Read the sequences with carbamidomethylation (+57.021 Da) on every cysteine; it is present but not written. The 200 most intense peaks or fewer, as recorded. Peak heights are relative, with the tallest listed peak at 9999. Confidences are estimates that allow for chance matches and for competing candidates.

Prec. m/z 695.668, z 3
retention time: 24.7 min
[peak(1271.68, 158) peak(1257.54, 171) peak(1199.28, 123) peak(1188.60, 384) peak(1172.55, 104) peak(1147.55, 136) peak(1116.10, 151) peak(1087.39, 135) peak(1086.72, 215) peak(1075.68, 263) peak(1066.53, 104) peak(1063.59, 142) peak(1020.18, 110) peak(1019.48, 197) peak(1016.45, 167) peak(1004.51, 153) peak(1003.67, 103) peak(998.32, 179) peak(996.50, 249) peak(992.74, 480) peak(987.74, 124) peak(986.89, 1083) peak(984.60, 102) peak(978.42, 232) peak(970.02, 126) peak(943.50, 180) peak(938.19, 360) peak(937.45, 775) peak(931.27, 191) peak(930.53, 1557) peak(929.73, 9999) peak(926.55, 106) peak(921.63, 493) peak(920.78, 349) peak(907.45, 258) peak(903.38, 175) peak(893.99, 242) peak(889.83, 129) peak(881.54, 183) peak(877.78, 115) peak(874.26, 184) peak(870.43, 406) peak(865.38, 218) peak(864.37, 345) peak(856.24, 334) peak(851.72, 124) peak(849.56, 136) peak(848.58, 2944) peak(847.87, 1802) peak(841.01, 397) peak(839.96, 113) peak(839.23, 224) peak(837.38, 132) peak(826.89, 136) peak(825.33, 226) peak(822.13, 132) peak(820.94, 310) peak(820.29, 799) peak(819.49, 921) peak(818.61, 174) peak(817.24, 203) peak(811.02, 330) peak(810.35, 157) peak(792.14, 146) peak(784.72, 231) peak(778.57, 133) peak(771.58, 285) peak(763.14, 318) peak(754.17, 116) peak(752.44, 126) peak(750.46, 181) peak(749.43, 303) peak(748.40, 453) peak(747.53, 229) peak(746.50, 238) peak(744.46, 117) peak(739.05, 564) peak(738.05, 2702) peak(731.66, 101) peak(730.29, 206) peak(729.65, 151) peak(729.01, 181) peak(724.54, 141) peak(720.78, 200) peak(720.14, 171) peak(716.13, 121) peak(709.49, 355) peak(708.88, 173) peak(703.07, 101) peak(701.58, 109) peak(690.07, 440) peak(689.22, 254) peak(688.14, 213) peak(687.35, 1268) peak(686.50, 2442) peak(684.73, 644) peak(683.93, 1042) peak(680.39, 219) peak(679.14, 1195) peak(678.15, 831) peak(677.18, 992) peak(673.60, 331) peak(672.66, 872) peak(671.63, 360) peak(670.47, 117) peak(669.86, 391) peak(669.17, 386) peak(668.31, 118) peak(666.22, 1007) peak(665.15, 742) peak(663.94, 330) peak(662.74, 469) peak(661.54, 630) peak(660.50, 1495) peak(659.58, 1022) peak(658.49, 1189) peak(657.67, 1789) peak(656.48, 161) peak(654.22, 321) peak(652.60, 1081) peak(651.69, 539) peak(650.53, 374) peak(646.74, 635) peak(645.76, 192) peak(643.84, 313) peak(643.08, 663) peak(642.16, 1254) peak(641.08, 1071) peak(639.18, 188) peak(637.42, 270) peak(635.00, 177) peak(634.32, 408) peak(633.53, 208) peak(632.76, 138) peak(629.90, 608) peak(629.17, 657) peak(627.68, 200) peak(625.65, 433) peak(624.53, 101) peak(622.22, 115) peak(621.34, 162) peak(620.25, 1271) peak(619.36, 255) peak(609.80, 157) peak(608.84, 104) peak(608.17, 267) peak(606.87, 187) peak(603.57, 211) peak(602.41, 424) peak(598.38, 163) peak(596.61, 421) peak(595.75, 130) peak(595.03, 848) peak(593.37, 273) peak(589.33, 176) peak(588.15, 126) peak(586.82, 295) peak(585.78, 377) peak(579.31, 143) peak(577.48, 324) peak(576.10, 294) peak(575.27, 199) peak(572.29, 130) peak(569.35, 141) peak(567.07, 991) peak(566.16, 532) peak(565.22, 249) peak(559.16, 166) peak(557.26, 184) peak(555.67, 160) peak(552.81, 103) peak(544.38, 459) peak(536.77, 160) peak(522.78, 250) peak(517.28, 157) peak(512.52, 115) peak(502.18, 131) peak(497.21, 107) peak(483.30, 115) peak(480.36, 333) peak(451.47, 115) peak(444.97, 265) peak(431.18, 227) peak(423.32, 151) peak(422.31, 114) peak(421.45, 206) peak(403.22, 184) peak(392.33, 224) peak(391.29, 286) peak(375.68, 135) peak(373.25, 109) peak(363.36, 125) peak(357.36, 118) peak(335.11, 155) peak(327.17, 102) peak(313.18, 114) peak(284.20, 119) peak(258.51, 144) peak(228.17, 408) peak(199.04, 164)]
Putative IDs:
1. LNYGYGNN(+0.98)GKDTNEGVQIK (uncertain, 60%)
2. LNYGYGN(+0.98)NGKDTNEGVQIK (outside chance, 30%)
The site of the modification is ambiguous.
Neutral mass: 2083.982 Da
Fragment annotation, assuming the first: 228.17 b2; 391.29 b3; 544.38 y5; 595.03 y11 2+; 620.25 y17 3+; 652.60 y12 2+; 738.05 y14 2+; 819.49 y15 2+; 847.87 y16 2+; 929.73 y17 2+; 986.89 y18 2+; 1188.60 y11

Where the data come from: This sample is of Eubacterium limosum origin. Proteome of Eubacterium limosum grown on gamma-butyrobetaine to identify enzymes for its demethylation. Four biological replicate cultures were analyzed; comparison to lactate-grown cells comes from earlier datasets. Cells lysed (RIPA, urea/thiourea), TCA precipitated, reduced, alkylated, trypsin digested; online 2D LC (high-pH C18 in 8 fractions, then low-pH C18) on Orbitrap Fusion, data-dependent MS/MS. Sample conditions: strain: ATCC 8486; genome: CP019962.1; material: cells; treatment: gamma-butyrobetaine as growth substrate; dose: 50 mM; medium: defined anaerobic low salt medium. The peptides result from digestion with trypsin. The experiment used Orbitrap Fusion as its mass spectrometer. Fragment tolerance: 0.5 m/z.